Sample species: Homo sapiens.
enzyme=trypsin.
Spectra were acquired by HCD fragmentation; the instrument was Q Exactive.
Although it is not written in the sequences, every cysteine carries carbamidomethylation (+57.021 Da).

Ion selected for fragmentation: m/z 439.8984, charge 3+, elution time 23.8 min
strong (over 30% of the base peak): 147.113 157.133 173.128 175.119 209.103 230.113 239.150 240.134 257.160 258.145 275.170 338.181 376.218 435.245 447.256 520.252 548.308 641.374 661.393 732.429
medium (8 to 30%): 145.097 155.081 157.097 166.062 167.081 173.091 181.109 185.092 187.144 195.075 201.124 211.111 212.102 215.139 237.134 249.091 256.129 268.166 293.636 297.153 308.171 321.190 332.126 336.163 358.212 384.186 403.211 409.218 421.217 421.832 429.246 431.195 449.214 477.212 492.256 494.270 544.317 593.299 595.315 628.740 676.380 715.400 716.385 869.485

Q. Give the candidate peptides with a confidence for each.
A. M(+15.99)TTVHAITATQK
Assignment confidence: 0.99

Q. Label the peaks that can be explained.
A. 145.097 (int(TA-CO)), 147.113 (y1), 155.081 (int(TA-H2O)), 173.091 (int(TA)), 173.128 (int(TV-CO)), 181.109 (int(HA-CO)), 185.092 (b2-CH4SO), 187.144 (int(IT-CO)), 201.124 (int(TV)), 209.103 (int(HA)), 212.102 (int(TQ-H2O)), 215.139 (int(IT)), 230.113 (int(TQ)), 237.134 (int(VH)), 249.091 (b2), 257.160 (y2-H2O), 258.145 (y2-NH3), 275.170 (y2), 293.636 (b5²⁺), 308.171 (int(VHA)), 332.126 (b3-H2O), 338.181 (int(TVH)), 358.212 (y3-H2O), 376.218 (y3), 409.218 (int(TVHA)), 429.246 (y4-H2O), 431.195 (b4-H2O), 435.245 (y8²⁺), 447.256 (y4), 449.214 (b4), 548.308 (y5), 661.393 (y6), 715.400 (y7-NH3), 732.429 (y7), 869.485 (y8)

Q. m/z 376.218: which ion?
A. The signal at m/z 376.218 corresponds to y3, namely the last 3 residues (TQK), charge 1+.

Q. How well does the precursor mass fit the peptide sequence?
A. The theoretical m/z is 439.8992, which gives an error of -1.9 ppm.

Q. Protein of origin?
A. Glyceraldehyde-3-phosphate dehydrogenase (GAPDH, P04406), residues 175 to 186.